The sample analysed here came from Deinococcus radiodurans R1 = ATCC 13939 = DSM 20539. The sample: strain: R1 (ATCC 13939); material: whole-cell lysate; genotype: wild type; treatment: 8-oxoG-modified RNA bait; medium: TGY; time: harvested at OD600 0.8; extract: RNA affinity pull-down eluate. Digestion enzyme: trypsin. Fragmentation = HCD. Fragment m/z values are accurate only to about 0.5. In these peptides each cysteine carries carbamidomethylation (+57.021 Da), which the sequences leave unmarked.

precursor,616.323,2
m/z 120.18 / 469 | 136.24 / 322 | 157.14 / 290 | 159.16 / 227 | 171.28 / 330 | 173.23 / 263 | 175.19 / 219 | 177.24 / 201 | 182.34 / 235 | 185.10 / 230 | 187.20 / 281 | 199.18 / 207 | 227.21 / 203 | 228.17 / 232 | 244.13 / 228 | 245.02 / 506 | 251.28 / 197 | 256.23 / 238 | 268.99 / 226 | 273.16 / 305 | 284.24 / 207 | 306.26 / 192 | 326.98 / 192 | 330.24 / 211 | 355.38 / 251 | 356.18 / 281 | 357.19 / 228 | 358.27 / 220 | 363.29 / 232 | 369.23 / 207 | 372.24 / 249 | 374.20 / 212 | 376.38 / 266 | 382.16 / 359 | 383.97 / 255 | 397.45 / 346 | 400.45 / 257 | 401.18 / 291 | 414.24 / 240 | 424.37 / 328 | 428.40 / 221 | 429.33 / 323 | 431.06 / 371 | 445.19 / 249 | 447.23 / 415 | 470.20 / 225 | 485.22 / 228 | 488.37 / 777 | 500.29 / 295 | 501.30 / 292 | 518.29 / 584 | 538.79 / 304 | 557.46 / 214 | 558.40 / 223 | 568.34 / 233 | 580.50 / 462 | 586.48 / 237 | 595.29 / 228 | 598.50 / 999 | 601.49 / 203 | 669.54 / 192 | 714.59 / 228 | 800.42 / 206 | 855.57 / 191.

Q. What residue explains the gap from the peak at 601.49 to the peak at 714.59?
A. Between the peaks lies a gap of 113.10, matching leucine or isoleucine (L/I), for which the residue mass is 113.08.

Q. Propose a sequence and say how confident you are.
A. (-17.03)-QYTAAIIPM(+15.99)PK
Confidence: confident, 98%

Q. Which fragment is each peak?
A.
imm Y: 136.24
y2-NH3: 227.21
y2: 244.13
b3: 376.38
b4: 447.23
y4: 488.37
b5-H2O: 500.29
b5: 518.29
y5: 601.49
y6: 714.59